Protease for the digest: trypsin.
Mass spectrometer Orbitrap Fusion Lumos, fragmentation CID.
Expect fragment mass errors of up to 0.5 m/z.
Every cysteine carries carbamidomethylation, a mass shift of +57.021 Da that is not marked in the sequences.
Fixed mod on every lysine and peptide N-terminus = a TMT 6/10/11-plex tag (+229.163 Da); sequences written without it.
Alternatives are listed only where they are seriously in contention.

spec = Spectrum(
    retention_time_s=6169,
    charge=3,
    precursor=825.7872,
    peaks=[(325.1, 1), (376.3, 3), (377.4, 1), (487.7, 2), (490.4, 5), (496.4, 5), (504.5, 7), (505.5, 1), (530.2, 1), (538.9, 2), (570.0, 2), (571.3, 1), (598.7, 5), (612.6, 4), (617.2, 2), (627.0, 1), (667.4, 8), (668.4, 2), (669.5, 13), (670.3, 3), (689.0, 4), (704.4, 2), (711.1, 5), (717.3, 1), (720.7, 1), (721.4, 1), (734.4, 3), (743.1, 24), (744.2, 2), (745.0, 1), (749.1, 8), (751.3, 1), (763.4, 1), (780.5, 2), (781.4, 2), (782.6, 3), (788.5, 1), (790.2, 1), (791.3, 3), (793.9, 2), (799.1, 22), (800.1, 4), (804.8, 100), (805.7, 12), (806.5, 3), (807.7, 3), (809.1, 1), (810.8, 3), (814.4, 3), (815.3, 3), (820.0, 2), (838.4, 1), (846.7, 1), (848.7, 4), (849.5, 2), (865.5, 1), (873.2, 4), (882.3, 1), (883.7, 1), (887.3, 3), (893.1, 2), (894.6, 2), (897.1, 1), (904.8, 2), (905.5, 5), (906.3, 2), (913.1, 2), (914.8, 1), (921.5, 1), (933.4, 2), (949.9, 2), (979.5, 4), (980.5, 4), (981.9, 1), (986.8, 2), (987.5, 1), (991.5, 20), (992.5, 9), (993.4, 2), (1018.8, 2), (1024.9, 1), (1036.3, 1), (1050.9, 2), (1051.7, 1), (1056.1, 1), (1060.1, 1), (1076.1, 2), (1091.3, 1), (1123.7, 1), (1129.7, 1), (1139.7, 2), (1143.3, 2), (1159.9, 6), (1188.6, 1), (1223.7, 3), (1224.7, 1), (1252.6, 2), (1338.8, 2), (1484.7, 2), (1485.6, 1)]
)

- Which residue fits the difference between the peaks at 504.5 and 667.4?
  The separation is 162.9, consistent with tyrosine (Y) at residue mass 163.1.

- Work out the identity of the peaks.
  376.3 is y1 +K, 504.5 is y2 +Q, 667.4 is y3 +Y, 991.5 is y6 +PNL, 496.4 is y6²⁺, 570.0 is y7²⁺ +M[Oxidation], 749.1 is y10²⁺ +PFN, 734.4 is b2 +KF, 979.5 is b4 +MN, 490.4 is b4²⁺, 538.9 is b5²⁺ +P, 1223.7 is b6 +F, 612.6 is b6²⁺, 669.5 is b7²⁺ +N, 1484.7 is b8 +M[Oxidation], 743.1 is b8²⁺, 791.3 is b9²⁺ +P, 505.5 is y2 iso1, 668.4 is y3 iso1, 992.5 is y6 iso1, 1224.7 is b6 iso1, 1485.6 is b8 iso1

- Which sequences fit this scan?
  KFMNPFNM[Oxidation]PNLYQK, confident

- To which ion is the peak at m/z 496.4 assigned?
  The ion y6²⁺ accounts for m/z 496.4: the last 6 residues (PNLYQK), charge 2+.